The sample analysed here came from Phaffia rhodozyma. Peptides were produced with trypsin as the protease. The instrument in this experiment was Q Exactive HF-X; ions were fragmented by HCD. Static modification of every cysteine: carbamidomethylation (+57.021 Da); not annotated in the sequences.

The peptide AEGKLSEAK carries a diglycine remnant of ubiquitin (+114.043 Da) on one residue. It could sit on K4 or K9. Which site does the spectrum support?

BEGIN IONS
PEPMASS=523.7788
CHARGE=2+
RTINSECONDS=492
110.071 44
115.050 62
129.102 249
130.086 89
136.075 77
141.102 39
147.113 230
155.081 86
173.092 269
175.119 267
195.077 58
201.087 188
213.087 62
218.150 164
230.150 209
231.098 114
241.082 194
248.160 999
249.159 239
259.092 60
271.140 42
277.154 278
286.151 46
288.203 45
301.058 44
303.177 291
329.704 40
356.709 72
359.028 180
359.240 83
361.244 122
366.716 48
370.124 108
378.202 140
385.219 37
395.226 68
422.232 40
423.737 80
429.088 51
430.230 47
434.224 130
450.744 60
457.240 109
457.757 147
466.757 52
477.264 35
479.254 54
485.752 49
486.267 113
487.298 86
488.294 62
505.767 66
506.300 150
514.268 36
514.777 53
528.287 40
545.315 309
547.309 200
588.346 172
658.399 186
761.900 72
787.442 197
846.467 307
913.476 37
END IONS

Ion(s) y1 at 147.113, y2 at 218.150 and y5 at 547.309: match for K4, no match for K9. It sits on K4: AEGK(+114.04)LSEAK.

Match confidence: 0.99
Annotation:
y7	846.47
a2	173.09
y1-H2O	129.10
y1	147.11
y5	547.31
b2	201.09
y2	218.15
y4	434.22
y1-NH3	130.09
y7++	423.74
y6++	395.23
y8-H2O++	479.25
parent-H2O++	514.78